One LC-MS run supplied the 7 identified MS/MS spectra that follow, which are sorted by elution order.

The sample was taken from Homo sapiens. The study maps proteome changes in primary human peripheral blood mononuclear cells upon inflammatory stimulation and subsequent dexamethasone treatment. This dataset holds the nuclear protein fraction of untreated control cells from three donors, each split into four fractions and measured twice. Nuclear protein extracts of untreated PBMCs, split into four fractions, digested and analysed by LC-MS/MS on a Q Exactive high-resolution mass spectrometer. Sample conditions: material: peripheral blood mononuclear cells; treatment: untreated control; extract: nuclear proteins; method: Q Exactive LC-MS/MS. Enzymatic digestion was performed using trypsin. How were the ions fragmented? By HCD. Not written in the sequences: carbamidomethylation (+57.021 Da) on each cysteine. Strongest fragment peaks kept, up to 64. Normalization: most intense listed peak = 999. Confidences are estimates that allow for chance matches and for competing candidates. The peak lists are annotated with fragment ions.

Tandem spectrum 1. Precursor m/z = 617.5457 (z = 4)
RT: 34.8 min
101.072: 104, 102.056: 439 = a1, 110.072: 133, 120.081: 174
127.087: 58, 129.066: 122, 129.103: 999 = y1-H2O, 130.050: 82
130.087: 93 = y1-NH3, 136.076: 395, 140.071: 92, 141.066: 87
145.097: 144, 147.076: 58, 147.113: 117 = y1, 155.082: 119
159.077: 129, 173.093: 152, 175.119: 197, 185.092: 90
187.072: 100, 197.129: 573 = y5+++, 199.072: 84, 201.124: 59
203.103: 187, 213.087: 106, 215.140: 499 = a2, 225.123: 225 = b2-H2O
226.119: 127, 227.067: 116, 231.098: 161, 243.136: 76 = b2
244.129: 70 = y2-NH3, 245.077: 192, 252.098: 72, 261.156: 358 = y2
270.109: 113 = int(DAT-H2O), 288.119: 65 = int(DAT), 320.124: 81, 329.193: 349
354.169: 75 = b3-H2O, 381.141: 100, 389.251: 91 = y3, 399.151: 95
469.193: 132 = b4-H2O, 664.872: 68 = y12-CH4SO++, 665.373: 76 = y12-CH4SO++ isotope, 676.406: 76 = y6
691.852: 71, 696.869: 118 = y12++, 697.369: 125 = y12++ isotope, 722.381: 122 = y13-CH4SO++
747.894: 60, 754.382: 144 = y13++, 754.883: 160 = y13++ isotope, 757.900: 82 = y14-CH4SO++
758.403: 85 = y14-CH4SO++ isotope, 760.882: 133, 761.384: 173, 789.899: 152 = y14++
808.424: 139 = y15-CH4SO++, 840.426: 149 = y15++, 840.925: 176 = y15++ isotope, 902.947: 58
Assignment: ELEDATETADAM[+15.9949]NREVSSLKNK
Probability correct: 90%
Precursor error: -0.3 ppm | Measured neutral mass: 2466.154 Da

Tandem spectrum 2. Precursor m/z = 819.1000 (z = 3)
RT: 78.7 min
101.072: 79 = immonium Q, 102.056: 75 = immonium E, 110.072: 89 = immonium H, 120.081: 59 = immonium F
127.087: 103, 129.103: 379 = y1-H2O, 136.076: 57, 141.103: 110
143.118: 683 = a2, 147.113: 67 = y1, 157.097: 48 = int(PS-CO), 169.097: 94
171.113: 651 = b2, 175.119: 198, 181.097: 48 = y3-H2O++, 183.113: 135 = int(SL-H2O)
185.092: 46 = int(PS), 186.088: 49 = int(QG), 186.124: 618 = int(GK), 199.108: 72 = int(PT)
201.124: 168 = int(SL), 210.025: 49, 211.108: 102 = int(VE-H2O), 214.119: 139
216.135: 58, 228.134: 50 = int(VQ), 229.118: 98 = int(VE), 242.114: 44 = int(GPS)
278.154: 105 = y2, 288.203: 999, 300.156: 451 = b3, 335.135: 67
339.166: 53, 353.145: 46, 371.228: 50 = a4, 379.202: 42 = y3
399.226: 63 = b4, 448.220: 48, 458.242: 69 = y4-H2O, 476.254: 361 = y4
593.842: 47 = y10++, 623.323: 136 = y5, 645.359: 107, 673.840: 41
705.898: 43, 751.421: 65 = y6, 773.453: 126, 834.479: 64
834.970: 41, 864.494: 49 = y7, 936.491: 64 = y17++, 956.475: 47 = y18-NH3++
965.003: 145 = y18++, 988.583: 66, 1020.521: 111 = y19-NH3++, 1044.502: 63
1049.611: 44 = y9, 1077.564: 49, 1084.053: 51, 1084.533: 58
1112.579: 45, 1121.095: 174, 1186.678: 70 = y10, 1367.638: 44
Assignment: AVEVQGPSLESGDHGKIKFPTMK
Probability correct: 90%
Precursor error: +8.3 ppm | Measured neutral mass: 2454.278 Da

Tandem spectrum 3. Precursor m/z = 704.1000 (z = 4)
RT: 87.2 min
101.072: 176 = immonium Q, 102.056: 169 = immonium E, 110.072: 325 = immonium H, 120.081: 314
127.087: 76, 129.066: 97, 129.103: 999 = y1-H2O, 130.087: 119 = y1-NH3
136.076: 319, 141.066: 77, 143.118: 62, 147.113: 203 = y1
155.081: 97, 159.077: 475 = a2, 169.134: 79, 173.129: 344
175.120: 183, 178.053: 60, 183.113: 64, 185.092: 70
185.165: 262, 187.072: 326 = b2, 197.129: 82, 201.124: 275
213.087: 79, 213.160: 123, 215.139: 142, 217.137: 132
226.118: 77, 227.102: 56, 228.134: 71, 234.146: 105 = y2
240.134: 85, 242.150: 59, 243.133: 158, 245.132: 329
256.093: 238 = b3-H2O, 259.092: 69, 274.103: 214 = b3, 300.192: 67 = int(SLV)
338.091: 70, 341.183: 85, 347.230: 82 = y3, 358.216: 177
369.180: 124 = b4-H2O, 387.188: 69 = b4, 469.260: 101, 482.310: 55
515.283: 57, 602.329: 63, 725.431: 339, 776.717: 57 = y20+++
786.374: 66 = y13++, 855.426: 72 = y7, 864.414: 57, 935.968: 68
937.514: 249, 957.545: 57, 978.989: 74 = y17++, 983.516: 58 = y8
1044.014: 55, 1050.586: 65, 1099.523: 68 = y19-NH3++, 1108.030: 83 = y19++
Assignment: DASLVLEESGLKCGELEKENHQLSK
Probability correct: 90%
Precursor error: -7.2 ppm | Measured neutral mass: 2812.371 Da

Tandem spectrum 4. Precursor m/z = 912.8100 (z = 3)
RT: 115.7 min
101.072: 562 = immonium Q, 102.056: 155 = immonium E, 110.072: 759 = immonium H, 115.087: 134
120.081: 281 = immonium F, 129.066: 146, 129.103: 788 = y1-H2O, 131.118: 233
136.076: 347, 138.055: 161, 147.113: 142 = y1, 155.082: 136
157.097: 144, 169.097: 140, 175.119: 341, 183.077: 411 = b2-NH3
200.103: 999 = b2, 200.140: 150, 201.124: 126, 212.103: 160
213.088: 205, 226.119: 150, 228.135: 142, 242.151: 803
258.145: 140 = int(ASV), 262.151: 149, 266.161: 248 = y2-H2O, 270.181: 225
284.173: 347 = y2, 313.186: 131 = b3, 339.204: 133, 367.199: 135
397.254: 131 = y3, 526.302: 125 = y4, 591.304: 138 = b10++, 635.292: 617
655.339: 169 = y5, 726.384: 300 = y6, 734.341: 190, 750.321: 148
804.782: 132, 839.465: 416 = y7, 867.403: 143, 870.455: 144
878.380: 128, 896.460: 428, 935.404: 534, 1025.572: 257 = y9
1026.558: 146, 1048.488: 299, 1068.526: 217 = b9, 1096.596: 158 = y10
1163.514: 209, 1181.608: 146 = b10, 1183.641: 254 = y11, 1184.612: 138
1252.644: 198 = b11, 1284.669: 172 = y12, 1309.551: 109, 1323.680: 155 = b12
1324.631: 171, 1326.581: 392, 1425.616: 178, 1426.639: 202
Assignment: AQIQQFHSQIAAQTSASVLAEELHK via the M+1 peak
Probability correct: 90%
Measured neutral mass: 2735.408 Da (M+1 peak)

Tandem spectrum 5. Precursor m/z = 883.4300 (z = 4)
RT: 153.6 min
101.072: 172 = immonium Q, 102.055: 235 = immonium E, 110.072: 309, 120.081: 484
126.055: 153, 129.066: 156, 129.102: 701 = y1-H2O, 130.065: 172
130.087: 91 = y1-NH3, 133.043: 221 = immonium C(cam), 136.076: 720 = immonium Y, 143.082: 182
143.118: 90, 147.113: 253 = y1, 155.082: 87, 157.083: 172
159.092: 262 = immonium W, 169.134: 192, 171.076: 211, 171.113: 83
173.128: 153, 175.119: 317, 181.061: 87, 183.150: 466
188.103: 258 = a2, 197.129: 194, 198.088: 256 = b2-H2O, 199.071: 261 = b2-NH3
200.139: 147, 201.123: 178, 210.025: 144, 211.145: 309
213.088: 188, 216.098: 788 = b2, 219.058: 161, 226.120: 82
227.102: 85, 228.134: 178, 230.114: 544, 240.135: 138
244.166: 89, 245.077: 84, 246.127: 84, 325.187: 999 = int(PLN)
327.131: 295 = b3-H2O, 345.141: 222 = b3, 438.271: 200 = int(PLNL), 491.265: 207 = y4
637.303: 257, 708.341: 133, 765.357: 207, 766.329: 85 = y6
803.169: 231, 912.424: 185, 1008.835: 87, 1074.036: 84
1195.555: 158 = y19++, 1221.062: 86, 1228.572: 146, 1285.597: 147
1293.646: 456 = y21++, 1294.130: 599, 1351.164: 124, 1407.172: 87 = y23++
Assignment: NTEYPLNLPVEDIQKRPDQTWVQCDACLK
Probability correct: 90%
Precursor error: -1.7 ppm | Measured neutral mass: 3529.691 Da

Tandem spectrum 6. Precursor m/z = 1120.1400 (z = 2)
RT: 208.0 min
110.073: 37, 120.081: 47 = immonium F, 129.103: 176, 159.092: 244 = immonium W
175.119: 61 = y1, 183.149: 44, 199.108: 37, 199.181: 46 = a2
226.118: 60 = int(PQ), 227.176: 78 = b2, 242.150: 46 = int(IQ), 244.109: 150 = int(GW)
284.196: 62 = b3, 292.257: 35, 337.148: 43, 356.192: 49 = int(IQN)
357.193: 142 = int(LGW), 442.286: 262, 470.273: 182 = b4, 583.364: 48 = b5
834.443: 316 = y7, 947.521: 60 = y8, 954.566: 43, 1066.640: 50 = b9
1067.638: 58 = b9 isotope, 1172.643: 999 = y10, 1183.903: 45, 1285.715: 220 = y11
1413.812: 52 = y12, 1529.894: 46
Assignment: LLGWIQNKLPQLPITNFSR via the M+1 peak
Probability correct: 85%
Measured neutral mass: 2238.265 Da (M+1 peak)

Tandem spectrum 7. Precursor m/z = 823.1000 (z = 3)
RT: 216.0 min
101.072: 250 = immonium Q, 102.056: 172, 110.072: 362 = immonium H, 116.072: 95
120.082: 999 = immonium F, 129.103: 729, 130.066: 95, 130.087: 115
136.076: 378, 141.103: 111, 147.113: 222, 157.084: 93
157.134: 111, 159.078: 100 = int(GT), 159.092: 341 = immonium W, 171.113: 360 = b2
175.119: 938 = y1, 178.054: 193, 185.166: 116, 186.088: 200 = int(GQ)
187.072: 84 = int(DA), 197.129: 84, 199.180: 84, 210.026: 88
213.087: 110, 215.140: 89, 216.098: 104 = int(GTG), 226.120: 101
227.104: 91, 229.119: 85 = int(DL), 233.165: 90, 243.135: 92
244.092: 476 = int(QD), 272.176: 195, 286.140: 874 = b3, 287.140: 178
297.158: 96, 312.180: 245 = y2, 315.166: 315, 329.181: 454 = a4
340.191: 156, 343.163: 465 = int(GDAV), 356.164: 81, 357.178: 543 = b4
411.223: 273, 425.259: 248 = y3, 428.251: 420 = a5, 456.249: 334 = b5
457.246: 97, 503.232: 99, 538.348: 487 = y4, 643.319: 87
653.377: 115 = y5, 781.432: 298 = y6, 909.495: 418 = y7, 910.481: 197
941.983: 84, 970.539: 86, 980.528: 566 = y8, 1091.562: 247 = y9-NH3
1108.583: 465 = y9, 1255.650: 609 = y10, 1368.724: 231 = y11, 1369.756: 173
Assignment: LGDAVIWGTGQLFQAQQDLLHR via the M+1 peak
Probability correct: 90%
Measured neutral mass: 2466.278 Da (M+1 peak)